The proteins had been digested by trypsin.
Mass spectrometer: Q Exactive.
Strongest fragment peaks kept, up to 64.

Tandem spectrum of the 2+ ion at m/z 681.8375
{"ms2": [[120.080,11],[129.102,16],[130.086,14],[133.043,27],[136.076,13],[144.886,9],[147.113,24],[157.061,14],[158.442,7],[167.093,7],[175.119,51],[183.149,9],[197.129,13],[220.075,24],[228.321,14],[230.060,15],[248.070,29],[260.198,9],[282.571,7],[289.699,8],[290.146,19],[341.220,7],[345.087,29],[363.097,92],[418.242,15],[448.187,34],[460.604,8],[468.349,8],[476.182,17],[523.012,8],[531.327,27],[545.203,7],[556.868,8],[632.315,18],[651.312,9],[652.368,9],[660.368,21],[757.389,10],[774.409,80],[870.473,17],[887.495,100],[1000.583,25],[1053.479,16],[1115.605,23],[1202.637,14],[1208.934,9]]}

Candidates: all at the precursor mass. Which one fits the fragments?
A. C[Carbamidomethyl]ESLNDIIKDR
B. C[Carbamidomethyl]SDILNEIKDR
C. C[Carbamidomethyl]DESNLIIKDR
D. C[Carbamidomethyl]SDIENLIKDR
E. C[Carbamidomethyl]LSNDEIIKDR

Answer: B

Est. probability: 0.99
Fragment assignments: y1 +R (175.119), y2 +D (290.146), y3 +K (418.242), y4 +I (531.327), y5 +E (660.368), y6 +N (774.409), y7 +L (887.495), y8 +I (1000.583), y9 +D (1115.605), y10 +S (1202.637), b2 +C[Carbamidomethyl]S (248.070), b3 +D (363.097), b4 +I (476.182), y6-NH3 (757.389), y7-NH3 (870.473), b2-H2O (230.060), b3-H2O (345.087), a1 (133.043), a2 (220.075), a4 (448.187), int ILN (341.220)